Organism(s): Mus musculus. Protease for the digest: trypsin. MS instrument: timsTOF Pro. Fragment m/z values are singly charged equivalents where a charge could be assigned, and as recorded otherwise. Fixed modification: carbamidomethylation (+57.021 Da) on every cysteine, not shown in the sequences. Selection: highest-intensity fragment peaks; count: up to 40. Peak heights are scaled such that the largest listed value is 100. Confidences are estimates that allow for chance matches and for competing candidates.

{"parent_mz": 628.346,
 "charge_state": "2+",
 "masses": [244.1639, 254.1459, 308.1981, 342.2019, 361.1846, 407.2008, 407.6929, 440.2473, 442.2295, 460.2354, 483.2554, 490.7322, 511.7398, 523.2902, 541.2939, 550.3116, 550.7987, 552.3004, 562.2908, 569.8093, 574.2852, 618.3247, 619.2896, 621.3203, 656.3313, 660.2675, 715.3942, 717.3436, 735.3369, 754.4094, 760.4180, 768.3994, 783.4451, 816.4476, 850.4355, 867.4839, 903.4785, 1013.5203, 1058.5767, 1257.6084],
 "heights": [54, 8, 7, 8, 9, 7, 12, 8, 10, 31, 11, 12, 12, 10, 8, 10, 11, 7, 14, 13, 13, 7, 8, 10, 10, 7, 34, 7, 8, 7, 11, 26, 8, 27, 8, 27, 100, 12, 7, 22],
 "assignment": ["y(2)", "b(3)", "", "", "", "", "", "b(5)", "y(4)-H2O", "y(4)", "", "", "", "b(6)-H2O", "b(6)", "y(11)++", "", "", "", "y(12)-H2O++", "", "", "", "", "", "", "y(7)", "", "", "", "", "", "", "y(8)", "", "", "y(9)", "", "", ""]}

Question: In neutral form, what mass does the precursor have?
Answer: Neutral mass: 1254.677 Da; formula: (m/z − 1.00728) × 2.

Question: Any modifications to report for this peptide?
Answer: None.

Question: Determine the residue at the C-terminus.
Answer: Lysine, K.

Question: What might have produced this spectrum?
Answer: VGPVSTVGVTDPK [99%]